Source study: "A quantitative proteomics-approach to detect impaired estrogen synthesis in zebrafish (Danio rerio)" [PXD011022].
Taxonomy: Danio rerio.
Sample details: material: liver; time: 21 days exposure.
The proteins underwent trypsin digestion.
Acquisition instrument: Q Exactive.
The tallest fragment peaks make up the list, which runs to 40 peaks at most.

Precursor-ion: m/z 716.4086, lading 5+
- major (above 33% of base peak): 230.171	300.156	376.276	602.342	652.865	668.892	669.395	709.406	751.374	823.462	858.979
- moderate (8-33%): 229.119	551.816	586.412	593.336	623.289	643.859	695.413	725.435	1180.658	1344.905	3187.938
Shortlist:
* [TMT6plex]-K[TMT6plex]EGNASGTTLLDALDAILPPSRPTDK[TMT6plex]PL (prob. 90%)
PTMs: a TMT 6/10/11-plex tag on the N-terminus, a TMT 6/10/11-plex tag on K1 and a TMT 6/10/11-plex tag on K26
Formula: C150[13C]12H272N37[15N]3O49
Theoretical neutral mass: 3577.0335 Da
Share of listed intensity explained: 78%
Bonds covered: 9 of 27
Protein: Elongation factor 1-alpha (eef1a, Q92005)
Organism: Danio rerio
Peptide ends: one end was not made by the enzyme
Order taken from the database: K1-G7, L11-D12, L14-I17, P19-D25, K26-L28
Explained peaks:
229.119,internal LD
230.171,cleaved tag
300.156,internal LDA
551.816,b7++
586.412,y3
593.336,b8-H2O++
602.342,b8++
643.859,b9-H2O++
652.865,b9++
668.892,y10++
669.395,y10++ 13C
709.406,b10++
725.435,y11++
823.462,b12++
858.979,b13++